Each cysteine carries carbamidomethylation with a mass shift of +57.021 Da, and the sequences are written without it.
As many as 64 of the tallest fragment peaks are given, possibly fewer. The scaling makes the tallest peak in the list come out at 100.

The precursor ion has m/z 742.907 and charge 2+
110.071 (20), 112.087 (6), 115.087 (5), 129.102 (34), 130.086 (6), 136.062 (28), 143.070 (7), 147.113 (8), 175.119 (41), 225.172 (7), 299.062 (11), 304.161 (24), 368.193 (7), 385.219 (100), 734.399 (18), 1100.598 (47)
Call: RIDPSKLELEER - 90%
Chemical formula: C63H109N19O22 | Bond coverage: 3 of 11 | Taxon: Bacillus subtilis | Residues the ladder does not order: R1-D3, P4-E10
What each peak is: imm. R-NH3 112.09, y1 175.12, y2 304.16, b3-NH3 368.19, b3 385.22, parent-NH3++ 734.40, y9 1100.60

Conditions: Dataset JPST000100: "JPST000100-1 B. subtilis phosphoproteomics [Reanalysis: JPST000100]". Organism: Bacillus subtilis. Digestion of the proteins employed trypsin. The peptides were measured on TripleTOF 5600.